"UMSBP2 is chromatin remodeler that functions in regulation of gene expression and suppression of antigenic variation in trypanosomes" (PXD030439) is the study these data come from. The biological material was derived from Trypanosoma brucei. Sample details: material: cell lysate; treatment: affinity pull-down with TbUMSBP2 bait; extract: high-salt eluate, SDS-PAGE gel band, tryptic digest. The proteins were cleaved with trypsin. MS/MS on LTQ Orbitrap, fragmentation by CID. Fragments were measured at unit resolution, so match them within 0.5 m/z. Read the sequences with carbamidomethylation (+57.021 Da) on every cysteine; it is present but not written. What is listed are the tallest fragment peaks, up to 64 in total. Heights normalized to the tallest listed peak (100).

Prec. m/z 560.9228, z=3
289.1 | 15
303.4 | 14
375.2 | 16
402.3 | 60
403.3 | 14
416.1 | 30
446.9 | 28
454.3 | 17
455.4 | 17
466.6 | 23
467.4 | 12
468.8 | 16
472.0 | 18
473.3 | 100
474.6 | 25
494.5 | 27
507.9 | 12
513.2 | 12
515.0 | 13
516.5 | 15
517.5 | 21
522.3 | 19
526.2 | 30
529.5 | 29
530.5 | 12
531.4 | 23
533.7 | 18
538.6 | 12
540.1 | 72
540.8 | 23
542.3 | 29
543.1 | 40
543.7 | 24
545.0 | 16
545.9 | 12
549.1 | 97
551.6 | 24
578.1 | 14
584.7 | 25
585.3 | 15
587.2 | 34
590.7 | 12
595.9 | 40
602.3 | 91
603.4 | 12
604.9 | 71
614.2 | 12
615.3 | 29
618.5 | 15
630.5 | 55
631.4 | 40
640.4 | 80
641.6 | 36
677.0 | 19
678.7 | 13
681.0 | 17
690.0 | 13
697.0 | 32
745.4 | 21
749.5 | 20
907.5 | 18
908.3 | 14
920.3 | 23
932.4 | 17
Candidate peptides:
1) MHTLSSCDFEALNR, probability 90%
Mods: only the fixed ones
Error: +4.2 ppm
Bonds covered: 5 of 13
Species: Trypanosoma brucei
Neutral mass: 1679.747 Da
Fragment assignments:
289.1	y(2)
402.3	y(3)
403.3	y(3) 13C
473.3	y(4)
540.1	b(9)++
585.3	y(5)-NH3
595.9	b(10)-H2O++
602.3	y(5)
603.4	y(5) 13C
604.9	b(10)++
640.4	b(11)++
697.0	b(12)++
749.5	y(6)
932.4	b(8)